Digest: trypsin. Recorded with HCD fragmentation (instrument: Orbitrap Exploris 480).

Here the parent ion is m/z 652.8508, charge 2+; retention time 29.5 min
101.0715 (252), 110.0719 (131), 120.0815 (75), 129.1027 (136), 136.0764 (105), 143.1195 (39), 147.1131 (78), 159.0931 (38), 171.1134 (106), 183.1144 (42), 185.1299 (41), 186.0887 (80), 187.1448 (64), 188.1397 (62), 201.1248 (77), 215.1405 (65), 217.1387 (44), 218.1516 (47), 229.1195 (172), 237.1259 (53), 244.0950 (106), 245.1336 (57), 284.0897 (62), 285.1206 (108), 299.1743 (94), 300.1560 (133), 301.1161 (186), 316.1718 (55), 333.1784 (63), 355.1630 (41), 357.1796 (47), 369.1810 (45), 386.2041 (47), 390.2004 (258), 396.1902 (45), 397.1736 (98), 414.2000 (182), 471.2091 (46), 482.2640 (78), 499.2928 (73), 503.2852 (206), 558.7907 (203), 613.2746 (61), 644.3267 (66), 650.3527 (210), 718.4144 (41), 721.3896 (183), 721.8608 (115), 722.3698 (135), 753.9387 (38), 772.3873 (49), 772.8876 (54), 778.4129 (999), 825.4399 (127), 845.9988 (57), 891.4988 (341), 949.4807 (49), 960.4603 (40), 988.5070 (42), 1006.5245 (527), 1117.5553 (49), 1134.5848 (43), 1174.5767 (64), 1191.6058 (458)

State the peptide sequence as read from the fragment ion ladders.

The precursor appears at m/z 652.8508 with charge 2+; its neutral mass is 1303.687 Da.

y ions in order from the C-terminus, measured from water plus a proton (19.018):
y1 147.1131: +128.0953 = K
y 333.1784: +186.0653 = perhaps W, or A + D, or E + G (order unknown)
y 390.2004: +57.0220 = G
y 503.2852: +113.0848 = L/I
y 650.3527: +147.0675 = F
y 721.3896: +71.0369 = A
y 778.4129: +57.0233 = G
y 891.4988: +113.0859 = L/I
y 1006.5245: +115.0257 = D
y 1134.5848: +128.0603 = Q
y 1191.6058: +57.0210 = G
From the last y ion up to MH+: 113.09 = L/I

b series (read from the N-terminus; start 1.007, a proton):
b2 171.1134: +170.1061 = perhaps A + V, or G + L/I (order unknown)
b3 299.1743: +128.0609 = Q
b4 414.2000: +115.0257 = D

The steps fix LGQDLGAFLG[gap 186.0653]K, where a mass stands for residues that they leave open. Each L may be isoleucine.

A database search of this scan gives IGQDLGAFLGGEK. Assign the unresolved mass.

The gap of 186.0653 is GE, calculated 186.064.
The peptide's calculated mass is 1303.677 Da.

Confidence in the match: almost certain, 99%
Identified fragments:
  101.0715 Q immonium
  120.0815 F immonium
  129.1027 y1-H2O
  143.1195 a2
  147.1131 y1
  171.1134 b2
  186.0887 internal GQ
  201.1248 internal DL-CO
  229.1195 internal DL
  244.0950 internal QD
  299.1743 b3
  301.1161 internal GQD
  333.1784 y3
  357.1796 internal QDL
  386.2041 a4
  390.2004 y4
  396.1902 b4-H2O
  397.1736 b4-NH3
  414.2000 b4
  503.2852 y5
  558.7907 y11-H2O++
  650.3527 y6
  721.3896 y7
  778.4129 y8
  891.4988 y9
  988.5070 y10-H2O
  1006.5245 y10
  1117.5553 y11-NH3
  1134.5848 y11
  1174.5767 y12-NH3
  1191.6058 y12